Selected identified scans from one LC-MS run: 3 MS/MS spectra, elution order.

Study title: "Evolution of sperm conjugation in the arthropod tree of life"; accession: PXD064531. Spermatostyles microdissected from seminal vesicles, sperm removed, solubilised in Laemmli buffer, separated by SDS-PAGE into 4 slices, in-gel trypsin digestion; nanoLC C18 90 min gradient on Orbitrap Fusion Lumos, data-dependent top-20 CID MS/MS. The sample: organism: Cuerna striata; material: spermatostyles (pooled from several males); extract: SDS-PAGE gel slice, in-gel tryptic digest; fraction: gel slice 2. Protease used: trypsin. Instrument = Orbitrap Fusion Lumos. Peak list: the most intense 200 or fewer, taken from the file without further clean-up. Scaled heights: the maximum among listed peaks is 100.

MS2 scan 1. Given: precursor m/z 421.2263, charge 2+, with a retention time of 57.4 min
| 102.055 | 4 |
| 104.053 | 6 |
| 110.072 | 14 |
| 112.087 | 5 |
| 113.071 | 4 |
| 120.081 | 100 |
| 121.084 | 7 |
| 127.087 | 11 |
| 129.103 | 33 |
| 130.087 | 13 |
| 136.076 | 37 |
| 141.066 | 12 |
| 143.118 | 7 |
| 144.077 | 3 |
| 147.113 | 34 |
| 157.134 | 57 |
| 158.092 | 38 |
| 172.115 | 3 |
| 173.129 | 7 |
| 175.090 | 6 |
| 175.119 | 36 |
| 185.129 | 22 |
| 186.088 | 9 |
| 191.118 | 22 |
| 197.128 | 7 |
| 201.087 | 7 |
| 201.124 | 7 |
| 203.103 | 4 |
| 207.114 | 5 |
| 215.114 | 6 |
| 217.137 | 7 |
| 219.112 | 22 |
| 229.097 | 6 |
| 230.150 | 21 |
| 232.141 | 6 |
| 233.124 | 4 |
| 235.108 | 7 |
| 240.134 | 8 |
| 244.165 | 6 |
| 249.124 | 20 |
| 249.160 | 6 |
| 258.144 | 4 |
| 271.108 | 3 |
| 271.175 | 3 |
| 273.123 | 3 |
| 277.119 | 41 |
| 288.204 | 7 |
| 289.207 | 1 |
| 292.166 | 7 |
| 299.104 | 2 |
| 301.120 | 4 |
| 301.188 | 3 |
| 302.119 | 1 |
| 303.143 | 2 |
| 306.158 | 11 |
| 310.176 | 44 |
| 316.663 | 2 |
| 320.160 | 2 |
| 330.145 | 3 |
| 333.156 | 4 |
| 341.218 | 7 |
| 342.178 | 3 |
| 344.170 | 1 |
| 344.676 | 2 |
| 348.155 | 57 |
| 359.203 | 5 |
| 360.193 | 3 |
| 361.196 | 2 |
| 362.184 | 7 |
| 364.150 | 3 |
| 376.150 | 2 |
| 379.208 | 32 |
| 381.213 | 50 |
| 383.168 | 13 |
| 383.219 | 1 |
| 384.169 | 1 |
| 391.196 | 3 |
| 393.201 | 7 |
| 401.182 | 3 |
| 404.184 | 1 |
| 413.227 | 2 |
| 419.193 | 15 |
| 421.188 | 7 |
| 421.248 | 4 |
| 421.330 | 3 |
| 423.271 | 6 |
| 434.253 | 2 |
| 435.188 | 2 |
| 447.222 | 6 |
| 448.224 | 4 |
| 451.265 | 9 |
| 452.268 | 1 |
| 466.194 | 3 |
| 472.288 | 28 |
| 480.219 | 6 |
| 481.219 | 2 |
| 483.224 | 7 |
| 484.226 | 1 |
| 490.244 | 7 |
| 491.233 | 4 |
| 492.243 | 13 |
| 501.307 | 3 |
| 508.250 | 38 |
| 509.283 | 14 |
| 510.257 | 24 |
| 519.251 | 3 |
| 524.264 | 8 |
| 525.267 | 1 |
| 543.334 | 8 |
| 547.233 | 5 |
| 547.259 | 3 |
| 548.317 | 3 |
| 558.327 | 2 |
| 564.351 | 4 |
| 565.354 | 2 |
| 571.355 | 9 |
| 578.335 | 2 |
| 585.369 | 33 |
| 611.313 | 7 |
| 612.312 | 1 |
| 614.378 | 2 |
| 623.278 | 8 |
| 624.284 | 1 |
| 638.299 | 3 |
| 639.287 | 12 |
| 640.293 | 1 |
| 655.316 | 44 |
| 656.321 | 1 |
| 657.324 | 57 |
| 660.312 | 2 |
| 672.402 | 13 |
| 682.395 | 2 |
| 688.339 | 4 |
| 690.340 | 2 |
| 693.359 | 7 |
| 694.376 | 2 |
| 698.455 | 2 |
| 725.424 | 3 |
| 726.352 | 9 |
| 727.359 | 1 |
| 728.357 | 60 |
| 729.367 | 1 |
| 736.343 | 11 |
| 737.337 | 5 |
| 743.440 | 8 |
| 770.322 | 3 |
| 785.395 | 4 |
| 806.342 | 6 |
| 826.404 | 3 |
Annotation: y1 at 147.113; y2 at 310.176; y3 at 381.213; y4 at 510.257; y5 at 657.324; y6 at 728.357; b2 at 185.129; y1-18 at 129.103; y1-17 at 130.087; y2-18 at 292.166; y4-18 at 492.243; y5-18^2 at 320.160; a2 at 157.134; AFE-18 internal at 330.145; AFE internal at 348.155; EAY internal at 364.150; AFEA internal at 419.193; E immonium at 102.055; F immonium at 120.081; Y immonium at 136.076; F immonium M+1 at 121.084; y6 M+1 at 729.367
Interpretation: LAFEAYK [0.99]
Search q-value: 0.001

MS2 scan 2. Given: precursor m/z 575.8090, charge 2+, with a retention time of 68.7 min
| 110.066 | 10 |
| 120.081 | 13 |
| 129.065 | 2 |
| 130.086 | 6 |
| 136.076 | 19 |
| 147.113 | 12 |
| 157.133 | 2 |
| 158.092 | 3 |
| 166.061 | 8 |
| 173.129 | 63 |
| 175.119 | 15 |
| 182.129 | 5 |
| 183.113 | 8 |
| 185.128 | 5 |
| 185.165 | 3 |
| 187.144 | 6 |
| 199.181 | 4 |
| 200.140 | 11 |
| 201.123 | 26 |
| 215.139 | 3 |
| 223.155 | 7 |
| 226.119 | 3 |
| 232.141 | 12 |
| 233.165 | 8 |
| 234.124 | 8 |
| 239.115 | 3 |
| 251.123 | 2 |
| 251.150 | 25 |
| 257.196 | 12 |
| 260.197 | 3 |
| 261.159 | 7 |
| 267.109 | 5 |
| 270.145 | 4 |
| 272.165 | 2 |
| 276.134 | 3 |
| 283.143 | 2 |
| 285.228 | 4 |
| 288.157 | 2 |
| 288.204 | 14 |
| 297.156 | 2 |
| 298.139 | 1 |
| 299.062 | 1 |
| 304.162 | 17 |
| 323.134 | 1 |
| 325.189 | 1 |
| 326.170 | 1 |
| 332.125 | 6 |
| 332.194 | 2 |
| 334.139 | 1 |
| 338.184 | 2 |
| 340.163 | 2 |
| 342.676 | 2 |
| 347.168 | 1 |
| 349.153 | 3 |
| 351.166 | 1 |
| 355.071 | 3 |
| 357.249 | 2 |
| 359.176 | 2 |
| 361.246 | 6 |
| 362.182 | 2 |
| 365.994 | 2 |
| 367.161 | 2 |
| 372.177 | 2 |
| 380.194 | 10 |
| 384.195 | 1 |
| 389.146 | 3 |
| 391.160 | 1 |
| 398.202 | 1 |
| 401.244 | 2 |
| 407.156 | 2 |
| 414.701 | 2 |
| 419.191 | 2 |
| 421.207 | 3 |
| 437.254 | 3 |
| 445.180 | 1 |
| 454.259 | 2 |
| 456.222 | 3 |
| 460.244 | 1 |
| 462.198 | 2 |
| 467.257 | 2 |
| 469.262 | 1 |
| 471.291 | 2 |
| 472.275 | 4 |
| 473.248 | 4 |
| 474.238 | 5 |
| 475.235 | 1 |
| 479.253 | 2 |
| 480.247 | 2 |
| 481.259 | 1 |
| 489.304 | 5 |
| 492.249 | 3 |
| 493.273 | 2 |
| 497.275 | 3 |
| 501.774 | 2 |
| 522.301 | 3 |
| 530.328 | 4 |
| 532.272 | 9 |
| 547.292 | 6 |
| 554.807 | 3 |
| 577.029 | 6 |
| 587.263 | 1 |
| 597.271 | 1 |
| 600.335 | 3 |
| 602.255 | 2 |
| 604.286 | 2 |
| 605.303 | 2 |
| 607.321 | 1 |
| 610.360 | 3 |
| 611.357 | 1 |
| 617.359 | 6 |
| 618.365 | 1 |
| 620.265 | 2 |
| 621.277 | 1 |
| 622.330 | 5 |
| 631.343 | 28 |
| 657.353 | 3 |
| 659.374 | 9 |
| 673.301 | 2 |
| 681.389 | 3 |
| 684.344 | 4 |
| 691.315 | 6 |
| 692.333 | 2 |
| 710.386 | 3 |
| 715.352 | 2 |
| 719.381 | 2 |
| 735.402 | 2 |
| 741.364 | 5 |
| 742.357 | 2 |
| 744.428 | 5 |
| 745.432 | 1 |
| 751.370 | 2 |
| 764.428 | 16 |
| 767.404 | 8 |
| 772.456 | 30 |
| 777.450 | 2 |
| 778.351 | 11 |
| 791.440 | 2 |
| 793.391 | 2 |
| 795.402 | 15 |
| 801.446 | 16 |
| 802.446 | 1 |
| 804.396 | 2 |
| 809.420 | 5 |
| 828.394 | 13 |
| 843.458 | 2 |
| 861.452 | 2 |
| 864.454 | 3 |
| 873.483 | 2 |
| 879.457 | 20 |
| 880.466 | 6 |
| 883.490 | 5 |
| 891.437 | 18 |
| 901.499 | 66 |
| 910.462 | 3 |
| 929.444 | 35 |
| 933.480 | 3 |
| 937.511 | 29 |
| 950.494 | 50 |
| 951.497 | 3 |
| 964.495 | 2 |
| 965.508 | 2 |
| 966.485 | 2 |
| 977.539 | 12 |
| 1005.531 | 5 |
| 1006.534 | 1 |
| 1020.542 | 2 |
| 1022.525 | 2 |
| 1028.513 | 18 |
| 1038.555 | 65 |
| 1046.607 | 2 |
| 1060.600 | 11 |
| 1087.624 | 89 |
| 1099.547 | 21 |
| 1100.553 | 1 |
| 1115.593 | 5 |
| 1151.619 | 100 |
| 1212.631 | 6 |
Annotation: y1 at 147.113; y2 at 260.197; y3 at 361.246; y4 at 489.304; y5 at 617.359; y6 at 764.428; y7 at 879.457; y8 at 950.494; b2 at 201.123; y1-17 at 130.086; y4-18 at 471.291; y4-17 at 472.275; y5-17 at 600.335; y7-18 at 861.452; b2-18 at 183.113; a2 at 173.129; ADF internal at 334.139; DFQ internal at 391.160; ADFQ internal at 462.198; F immonium at 120.081; y5 M+1 at 618.365; y7 M+1 at 880.466; y8 M+1 at 951.497
Interpretation: SLADFQQTLK [0.99]
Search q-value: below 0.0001
Likely also present: LHELELELR, charge 2, m/z 576.32; its peaks: y1 at 175.119; b2 at 251.150; y2 at 288.204; b3 at 380.194; b4 at 493.273; y4 at 530.328; y5 at 659.374; b6 at 735.402; y6 at 772.456; y7 at 901.499; y8 at 1038.555

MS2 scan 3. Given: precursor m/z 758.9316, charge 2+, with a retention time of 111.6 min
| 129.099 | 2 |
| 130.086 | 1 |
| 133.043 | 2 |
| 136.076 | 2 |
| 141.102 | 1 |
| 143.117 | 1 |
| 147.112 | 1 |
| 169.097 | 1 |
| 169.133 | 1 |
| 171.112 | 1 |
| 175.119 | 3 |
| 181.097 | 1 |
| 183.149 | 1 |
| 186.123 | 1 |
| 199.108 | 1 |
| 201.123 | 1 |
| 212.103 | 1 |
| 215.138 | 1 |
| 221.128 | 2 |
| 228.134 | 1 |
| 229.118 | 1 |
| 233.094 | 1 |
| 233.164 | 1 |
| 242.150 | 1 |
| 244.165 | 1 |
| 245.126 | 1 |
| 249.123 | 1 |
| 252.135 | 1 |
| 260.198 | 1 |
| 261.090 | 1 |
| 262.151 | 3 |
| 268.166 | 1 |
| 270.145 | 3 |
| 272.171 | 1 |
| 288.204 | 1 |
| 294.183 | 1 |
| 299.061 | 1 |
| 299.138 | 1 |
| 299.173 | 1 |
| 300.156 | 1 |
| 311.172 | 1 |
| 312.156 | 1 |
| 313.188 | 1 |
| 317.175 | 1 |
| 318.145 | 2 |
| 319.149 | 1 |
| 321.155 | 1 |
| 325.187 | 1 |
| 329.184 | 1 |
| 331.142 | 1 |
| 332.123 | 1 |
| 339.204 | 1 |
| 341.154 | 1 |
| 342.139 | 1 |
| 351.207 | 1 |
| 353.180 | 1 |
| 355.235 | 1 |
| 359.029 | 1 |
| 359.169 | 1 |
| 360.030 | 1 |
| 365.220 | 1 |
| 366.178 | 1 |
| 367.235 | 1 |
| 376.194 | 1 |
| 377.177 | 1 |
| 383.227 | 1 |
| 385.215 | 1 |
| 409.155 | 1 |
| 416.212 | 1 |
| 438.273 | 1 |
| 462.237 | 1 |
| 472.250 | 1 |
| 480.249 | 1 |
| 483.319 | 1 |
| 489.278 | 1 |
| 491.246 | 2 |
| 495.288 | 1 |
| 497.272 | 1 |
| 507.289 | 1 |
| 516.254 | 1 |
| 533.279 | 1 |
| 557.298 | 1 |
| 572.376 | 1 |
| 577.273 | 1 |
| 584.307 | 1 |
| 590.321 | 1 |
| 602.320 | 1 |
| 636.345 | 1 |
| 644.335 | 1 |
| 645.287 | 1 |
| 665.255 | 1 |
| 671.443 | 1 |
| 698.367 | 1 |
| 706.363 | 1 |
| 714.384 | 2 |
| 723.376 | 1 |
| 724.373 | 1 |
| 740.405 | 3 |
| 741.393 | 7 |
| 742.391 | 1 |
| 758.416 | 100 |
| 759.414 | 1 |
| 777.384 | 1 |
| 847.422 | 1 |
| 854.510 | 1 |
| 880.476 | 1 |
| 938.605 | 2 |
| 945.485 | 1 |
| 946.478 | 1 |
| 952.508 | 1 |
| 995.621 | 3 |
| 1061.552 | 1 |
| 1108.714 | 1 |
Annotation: y1 at 147.112; y2 at 260.198; y5 at 572.376; y6 at 671.443; y9 at 938.605; y10 at 995.621; y11 at 1108.714; b2 at 249.123; b3 at 409.155; b9 at 945.485; y1-17 at 130.086; a2 at 221.128; C(cam) immonium at 133.043
Interpretation: TFC[Carbamidomethyl]LGPAVVAQLLK [0.99]
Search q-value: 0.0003